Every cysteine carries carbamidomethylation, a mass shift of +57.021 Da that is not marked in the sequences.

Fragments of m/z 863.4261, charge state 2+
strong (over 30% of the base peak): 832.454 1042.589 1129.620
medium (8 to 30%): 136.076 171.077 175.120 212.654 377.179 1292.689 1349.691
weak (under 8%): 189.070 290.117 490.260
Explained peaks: 175.12 = y(1) +R, 377.18 = y(3) +SD, 490.26 = y(4) +I, 832.45 = y(8), 1042.59 = y(10) +PI, 1129.62 = y(11) +S, 1292.69 = y(12) +Y, 189.07 = b(2) +GM, 290.12 = b(3) +T, 1349.69 = b(14), 136.08 = imm. Y
Best candidate: GMTSGYSPIGATIISDR
Confidence: secure
Mods: none
Calculated monoisotopic mass: 1724.8403 Da
Error: -1.6 ppm
Matched intensity: 91%
Cleavages seen: 9 of 16
Measured neutral mass: 1724.838 Da

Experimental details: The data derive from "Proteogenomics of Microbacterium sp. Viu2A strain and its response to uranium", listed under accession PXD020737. Origin (species): Microbacterium sp. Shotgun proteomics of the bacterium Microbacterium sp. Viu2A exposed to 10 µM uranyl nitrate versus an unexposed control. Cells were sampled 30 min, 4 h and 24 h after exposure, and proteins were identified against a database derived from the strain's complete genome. Experimental condition: strain: Viu2A. Protease for the digest: trypsin. What were the spectra measured on? Q Exactive HF.